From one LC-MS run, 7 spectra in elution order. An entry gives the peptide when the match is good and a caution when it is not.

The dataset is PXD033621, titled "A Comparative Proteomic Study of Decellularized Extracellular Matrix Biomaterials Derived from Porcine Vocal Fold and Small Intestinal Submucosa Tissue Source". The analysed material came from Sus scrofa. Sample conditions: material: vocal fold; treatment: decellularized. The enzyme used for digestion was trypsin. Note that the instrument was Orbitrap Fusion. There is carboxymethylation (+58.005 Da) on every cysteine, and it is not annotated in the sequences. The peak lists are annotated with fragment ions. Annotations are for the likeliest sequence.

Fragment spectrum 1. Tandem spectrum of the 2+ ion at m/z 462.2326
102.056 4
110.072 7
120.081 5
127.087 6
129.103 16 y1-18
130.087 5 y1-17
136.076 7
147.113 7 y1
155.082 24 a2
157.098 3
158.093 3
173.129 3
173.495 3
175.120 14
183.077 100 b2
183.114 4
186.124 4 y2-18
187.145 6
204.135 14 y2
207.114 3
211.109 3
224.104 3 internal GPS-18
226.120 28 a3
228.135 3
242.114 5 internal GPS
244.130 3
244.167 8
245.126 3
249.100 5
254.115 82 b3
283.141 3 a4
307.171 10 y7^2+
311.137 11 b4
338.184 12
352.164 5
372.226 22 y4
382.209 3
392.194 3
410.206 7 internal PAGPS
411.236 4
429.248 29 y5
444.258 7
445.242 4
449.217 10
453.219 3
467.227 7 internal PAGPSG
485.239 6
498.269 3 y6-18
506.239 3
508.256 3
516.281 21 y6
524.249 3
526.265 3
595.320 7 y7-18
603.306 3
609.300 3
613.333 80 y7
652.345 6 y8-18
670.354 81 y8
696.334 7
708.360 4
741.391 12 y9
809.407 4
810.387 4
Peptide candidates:
1) [Formyl]-GPAGPSGPAGK (0.90)
Formula: C39H62N12O14
Precursor mass error: -0.2 ppm
Bonds covered: 8 of 10
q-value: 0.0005
Source protein: Collagen type I alpha 2 chain (COL1A2, A0A8W4FM91)
Protein's organism: Sus scrofa

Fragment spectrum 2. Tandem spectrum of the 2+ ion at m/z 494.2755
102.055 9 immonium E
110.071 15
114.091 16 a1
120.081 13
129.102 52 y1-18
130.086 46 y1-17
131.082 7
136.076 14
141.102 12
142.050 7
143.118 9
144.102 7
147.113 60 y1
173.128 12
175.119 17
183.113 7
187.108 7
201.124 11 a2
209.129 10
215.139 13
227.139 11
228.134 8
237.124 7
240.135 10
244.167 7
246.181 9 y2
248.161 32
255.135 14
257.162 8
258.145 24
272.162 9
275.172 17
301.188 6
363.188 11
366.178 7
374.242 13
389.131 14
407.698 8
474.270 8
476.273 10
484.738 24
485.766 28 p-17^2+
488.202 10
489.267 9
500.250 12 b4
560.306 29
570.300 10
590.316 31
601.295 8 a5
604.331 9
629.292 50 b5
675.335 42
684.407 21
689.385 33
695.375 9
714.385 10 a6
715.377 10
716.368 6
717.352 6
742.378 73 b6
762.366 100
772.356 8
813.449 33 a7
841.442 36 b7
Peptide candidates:
1) [Formyl]-LSRDELVK (0.45)
2) LS[Formyl]RDELVK (0.30)
3) another sequence or form (0.25)

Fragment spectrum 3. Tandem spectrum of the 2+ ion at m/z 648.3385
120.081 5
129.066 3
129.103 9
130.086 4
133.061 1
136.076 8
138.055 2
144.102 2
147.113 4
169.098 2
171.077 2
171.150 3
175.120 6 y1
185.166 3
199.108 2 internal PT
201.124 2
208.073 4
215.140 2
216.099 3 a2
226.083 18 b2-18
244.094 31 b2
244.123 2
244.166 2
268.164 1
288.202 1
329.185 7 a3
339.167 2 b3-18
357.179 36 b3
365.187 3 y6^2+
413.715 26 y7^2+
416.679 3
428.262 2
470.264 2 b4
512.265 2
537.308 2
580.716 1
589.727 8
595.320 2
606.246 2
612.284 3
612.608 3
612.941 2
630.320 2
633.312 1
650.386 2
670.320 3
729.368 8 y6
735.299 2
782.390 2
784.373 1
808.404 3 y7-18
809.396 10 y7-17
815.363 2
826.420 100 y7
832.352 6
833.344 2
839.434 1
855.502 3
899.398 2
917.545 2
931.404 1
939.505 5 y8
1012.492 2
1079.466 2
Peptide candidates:
1) [Formyl]-SQLLPPTQNNR (0.85)
2) another sequence or form (0.15)
Formula: C54H90N18O19
Precursor mass error: -0.4 ppm
Bonds covered: 5 of 10
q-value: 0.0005

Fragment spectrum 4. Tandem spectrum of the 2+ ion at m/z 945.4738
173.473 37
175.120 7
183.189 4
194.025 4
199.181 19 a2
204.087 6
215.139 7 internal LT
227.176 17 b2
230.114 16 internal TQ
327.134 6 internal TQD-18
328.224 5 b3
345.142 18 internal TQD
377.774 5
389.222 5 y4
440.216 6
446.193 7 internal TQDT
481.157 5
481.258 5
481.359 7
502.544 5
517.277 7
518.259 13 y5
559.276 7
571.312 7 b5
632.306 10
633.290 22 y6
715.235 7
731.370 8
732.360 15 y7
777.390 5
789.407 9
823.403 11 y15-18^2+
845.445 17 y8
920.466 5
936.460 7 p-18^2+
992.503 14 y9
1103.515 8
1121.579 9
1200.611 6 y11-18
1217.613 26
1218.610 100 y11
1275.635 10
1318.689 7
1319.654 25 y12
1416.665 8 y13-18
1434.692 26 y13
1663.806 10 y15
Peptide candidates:
1) ILTQDTPEFLVDQ[Deamidated]GNAK (0.90)
2) ILTQDTPEFLVDQGN[Deamidated]AK (0.10)
Formula: C83H132N20O30
Precursor mass error: -4.6 ppm
Bonds covered: 11 of 16
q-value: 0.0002
Source protein: BPI fold containing family B member 1 (BPIFB1, A0A4X1T1S8)
Protein's organism: Sus scrofa

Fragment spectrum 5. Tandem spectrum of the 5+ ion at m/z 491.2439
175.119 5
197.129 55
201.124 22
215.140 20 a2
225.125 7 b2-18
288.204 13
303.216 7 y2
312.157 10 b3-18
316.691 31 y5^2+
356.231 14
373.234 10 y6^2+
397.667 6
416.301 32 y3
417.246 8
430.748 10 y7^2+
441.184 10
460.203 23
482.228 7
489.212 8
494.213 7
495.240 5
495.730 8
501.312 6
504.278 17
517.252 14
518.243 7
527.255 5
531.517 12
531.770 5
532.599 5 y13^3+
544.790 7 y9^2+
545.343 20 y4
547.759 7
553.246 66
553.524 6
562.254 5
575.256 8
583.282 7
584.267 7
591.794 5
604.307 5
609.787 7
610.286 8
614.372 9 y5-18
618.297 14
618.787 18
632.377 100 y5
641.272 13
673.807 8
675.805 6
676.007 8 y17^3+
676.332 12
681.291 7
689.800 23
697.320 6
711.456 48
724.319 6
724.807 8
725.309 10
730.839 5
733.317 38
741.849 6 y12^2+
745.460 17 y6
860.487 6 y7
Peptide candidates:
1) EISPDTTLLDLQNNDISELRK with a calcium ion in place of two protons (+37.947 Da); the site is not settled (0.90)

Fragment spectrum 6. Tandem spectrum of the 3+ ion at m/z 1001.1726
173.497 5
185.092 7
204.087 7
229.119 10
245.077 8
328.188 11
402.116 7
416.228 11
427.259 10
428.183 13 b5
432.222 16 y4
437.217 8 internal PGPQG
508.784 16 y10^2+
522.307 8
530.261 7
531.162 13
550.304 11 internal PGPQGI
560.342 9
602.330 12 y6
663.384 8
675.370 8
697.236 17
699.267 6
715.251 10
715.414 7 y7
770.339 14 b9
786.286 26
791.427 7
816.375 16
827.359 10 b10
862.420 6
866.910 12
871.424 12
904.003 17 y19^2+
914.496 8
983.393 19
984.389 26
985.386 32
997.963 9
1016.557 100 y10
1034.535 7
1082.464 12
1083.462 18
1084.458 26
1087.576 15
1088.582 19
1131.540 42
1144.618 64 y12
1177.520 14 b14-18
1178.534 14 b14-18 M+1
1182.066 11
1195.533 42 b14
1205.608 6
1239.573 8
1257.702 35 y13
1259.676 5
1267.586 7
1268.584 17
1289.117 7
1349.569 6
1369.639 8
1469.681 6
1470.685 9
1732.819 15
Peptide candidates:
1) GPSGEP[Oxidation]GTAGPP[Oxidation]GTPGPQGILGAPGFLGLP[Oxidation]GSR (0.35)
2) another sequence or form (0.65)

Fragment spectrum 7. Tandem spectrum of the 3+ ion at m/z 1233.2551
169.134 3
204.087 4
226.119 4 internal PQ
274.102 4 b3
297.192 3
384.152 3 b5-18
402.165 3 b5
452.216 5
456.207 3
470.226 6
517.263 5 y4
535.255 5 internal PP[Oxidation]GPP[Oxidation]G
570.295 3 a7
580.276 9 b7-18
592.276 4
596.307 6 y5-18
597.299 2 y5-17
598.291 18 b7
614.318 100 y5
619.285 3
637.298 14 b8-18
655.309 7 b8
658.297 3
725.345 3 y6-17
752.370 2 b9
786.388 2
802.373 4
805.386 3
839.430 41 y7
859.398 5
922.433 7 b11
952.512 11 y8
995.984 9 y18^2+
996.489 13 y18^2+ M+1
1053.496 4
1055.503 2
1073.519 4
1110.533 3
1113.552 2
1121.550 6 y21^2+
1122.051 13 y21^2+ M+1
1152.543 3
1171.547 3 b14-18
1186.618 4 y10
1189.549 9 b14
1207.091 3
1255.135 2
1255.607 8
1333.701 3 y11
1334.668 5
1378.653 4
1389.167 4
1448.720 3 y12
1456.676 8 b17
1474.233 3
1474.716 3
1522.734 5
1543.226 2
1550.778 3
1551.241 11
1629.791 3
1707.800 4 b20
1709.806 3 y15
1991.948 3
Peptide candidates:
1) TGDAGPVGPP[Oxidation]GPP[Oxidation]GP[Oxidation]PGPPGPPSGGFDFSFLPQPP[Oxidation]QEK (0.20)
2) TGDAGPVGPP[Oxidation]GP[Oxidation]PGPP[Oxidation]GPPGPPSGGFDFSFLPQPP[Oxidation]QEK (0.20)
3) another sequence or form (0.60)